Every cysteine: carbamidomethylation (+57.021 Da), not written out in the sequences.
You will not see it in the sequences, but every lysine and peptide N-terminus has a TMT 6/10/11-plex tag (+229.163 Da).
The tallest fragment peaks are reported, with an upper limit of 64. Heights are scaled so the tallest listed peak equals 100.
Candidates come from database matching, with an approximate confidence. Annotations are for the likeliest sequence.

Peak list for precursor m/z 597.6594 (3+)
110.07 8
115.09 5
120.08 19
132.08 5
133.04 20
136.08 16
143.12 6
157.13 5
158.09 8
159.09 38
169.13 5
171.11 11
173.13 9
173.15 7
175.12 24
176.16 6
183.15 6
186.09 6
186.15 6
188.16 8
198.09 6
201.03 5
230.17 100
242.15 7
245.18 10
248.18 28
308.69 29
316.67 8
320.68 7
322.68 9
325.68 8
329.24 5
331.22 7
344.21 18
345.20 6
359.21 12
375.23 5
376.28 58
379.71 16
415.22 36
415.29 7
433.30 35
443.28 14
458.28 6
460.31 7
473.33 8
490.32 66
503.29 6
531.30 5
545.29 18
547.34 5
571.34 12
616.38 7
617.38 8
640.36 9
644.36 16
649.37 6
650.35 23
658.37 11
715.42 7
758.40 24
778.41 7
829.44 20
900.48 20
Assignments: 376.28 = y1, 433.30 = y2, 490.32 = y3, 650.35 = y4, 325.68 = y4(2+), 778.41 = y6, 359.21 = b1, 545.29 = b2, 644.36 = b3, 758.40 = b4, 829.44 = b5, 900.48 = b6, 415.29 = y2-H2O, 331.22 = a1, 242.15 = int. ALG, 133.04 = Imm-C(cam), 159.09 = Imm-W, 230.17 = intact tag
Likeliest peptide: EWVNAALGACGGK, 99%
Modifications: only the fixed ones | Backbone bonds with an ion: 11 of 12 | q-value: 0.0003 | Neutral mass: 1789.956 Da
Another precursor seems to contribute: NVQSIGSSGIIQSLR/3 at m/z 596.68, with 175.12 = y1, 375.23 = y3, 443.28 = b2, 503.29 = y4, 571.34 = b3, 616.38 = y5, 658.37 = b4

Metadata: The biological material was derived from Emiliania huxleyi. Proteolysis: trypsin. Tandem mass spectra were obtained on Q Exactive HF by means of HCD fragmentation.